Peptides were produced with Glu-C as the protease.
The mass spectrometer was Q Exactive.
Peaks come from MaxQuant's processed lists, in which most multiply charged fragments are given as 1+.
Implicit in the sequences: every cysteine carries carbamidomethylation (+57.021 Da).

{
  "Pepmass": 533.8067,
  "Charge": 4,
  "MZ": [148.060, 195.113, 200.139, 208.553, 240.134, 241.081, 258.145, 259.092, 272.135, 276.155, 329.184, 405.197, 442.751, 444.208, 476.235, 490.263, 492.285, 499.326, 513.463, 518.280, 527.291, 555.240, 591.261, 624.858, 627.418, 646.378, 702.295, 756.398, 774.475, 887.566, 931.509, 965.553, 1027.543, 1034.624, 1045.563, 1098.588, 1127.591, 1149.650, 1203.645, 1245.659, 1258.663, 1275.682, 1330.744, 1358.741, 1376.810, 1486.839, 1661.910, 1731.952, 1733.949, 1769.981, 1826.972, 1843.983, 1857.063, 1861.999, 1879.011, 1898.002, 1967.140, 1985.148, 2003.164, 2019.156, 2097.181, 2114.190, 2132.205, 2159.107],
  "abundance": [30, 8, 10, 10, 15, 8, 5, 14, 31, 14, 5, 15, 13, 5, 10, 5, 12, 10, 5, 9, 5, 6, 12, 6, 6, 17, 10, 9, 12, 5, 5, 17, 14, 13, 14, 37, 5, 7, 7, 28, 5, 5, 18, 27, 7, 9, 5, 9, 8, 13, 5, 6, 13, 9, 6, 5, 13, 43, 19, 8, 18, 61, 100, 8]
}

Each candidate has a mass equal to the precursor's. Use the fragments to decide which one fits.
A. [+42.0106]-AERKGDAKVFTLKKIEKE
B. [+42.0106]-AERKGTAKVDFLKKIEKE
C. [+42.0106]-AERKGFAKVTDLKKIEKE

The answer is [+42.0106]-AERKGTAKVDFLKKIEKE, option B. How many b and y ions does each candidate match? 14 for A, 21 for B and 14 for C.

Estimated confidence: 99%
Identified fragments: y1 at 148.060 | int. AK at 200.139 | y2-H2O at 258.145 | y2 at 276.155 | y3 at 405.197 | b8++ at 442.751 | int. KVDF at 490.263 | b9++ at 492.285 | int. KKIE at 499.326 | y4 at 518.280 | b4 at 527.291 | y10++ at 624.858 | y5 at 646.378 | b7 at 756.398 | y6 at 774.475 | b9-H2O at 965.553 | y8 at 1034.624 | b10 at 1098.588 | y9 at 1149.650 | b11 at 1245.659 | a12 at 1330.744 | b12 at 1358.741 | y11 at 1376.810 | b13 at 1486.839 | b16 at 1857.063 | b17-H2O at 1967.140 | b17 at 1985.148 | y17 at 2019.156 | precursor at 2132.205